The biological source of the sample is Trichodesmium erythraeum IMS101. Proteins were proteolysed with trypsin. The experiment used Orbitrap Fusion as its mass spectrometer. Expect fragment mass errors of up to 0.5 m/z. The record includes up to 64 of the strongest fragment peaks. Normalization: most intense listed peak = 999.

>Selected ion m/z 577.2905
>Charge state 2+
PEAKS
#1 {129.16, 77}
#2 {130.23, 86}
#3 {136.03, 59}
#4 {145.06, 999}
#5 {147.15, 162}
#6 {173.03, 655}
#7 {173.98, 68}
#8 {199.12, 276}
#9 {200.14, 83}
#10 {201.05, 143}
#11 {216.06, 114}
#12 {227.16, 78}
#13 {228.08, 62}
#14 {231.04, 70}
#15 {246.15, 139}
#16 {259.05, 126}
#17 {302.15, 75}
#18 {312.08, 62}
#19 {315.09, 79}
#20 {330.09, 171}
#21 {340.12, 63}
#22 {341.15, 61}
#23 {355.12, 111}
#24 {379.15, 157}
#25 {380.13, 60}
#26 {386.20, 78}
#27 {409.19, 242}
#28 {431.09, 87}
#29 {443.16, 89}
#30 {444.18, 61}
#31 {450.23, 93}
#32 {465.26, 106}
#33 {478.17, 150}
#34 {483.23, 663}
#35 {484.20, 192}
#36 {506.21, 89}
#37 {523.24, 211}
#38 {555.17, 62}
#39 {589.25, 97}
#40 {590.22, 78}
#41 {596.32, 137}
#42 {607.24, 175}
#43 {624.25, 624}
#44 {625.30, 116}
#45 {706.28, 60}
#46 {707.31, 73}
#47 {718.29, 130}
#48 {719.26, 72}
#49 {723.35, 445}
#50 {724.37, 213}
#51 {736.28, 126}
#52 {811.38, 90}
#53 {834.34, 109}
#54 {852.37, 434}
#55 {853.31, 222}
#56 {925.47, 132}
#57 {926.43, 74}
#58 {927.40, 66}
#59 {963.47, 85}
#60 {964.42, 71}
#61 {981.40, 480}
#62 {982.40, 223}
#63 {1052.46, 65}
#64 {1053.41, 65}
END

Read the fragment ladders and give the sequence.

Precursor (2+) at m/z 577.2905: neutral mass 1152.566 Da.

The y ladder begins at 19.018 (water plus a proton) and is read from the C-terminus:
y1 147.15: +128.13 = K/Q
y2 246.15: +99.00 = V
y3 409.19: +163.04 = Y
y4 523.24: +114.05 = N
y5 624.25: +101.01 = T
y6 723.35: +99.10 = V
y7 852.37: +129.02 = E
y8 981.40: +129.03 = E
y9 1052.46: +71.06 = A
Taking the last y ion from MH+ leaves 101.11 = T

b ladder, read from the N-terminal end, beginning with a proton (1.007):
b2 173.03: +172.02 = a gap (could be A + T, or D + G, in either order)
b3 302.15: +129.12 = E
b4 431.09: +128.94 = E

TAEEVTNYVK, calculated mass 1152.566 Da, is the peptide that was matched. Telling K from Q takes more than these masses.

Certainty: 99%
What each peak is: y1-H2O (129.16), immonium Y (136.03), a2 (145.06), y1 (147.15), b2 (173.03), y2 (246.15), b3 (302.15), y3 (409.19), b4 (431.09), y4-NH3 (506.21), y4 (523.24), y5-NH3 (607.24), y5 (624.25), y5 isotope (625.30), y6-NH3 (706.28), y6 (723.35), y6 isotope (724.37), y7-H2O (834.34), y7 (852.37), y7 isotope (853.31), y8-H2O (963.47), y8 (981.40), y8 isotope (982.40), y9 (1052.46)